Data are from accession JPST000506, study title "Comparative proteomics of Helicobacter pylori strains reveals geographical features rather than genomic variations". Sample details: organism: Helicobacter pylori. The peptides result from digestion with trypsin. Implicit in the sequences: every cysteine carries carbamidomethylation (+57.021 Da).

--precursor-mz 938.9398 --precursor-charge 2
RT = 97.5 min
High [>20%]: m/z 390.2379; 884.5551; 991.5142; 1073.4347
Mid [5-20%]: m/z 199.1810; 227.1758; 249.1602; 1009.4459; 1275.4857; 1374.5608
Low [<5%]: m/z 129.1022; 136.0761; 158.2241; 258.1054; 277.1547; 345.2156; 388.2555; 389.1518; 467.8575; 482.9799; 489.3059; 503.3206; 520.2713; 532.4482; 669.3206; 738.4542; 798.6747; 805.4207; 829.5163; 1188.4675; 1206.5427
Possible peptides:
#1 ILYIVSDPM[Oxidation]CPHCQK, 99%
PTMs: oxidation on M9
Molecular formula: C81H129N21O24S3
Calculated monoisotopic mass: 1875.8681 Da
Error: -1.7 ppm
Matched intensity: 32%
Order not fixed by the main ion series: P8-C10, P11-K15
Assigned peaks: 669.3206 = y5, 1073.4347 = y8 +PM[Oxidation]C, 1188.4675 = y9 +D, 1275.4857 = y10 +S, 1374.5608 = y11 +V, 227.1758 = b2 +IL, 390.2379 = b3 +Y, 503.3206 = b4 +I, 129.1022 = y1-H2O, 199.1810 = a2, 489.3059 = internal LYIV, 136.0761 = immonium Y